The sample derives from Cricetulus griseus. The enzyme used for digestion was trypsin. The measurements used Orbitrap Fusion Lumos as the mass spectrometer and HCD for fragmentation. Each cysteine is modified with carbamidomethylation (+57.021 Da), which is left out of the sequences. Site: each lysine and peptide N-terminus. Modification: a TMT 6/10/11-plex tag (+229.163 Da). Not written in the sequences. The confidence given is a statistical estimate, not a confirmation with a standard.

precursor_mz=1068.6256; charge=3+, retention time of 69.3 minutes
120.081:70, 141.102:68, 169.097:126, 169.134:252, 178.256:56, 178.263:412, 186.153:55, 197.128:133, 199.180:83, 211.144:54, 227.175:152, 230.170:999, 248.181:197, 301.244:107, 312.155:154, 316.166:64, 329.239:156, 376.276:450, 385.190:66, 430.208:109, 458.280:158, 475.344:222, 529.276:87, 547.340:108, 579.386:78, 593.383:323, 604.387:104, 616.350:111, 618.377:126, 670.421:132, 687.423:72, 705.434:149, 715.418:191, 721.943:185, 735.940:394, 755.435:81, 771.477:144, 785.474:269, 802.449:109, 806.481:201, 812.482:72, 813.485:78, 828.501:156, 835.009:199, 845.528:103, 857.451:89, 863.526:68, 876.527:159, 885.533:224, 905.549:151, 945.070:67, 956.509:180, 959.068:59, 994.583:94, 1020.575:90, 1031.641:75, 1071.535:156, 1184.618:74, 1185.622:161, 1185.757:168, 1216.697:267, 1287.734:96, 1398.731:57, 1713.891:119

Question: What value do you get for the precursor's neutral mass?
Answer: 3202.855 Da, where the mass equals 3 times (m/z − 1.00728).

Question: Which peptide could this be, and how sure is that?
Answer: VETGVLKPGMVVTFAPVN(deam)VTTEVK
Confidence: 0.99

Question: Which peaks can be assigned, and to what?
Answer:
376.276	y1 +K
475.344	y2 +V
604.387	y3 +E
705.434	y4 +T
806.481	y5 +T
905.549	y6 +V
1020.575	y7 +N(deam)
1216.697	y9 +PV
1287.734	y10 +A
329.239	b1 +V
458.280	b2 +E
616.350	b4 +TG
715.418	b5 +V
828.501	b6 +L
1185.757	b7 +K
593.383	b7++
670.421	b9++ +PG
735.940	b10++ +M
785.474	b11++ +V
835.009	b12++ +V
885.533	b13++ +T
959.068	b14++ +F
994.583	b15++ +A
687.423	y4-H2O
876.527	b13-H2O++
301.244	a1
141.102	AP-CO internal
169.097	AP internal
169.134	PV-CO internal
197.128	PV internal
312.155	PVN(deam) internal
316.166	FAP internal
385.190	PGMV internal
120.081	immonium F
230.170	cleaved tag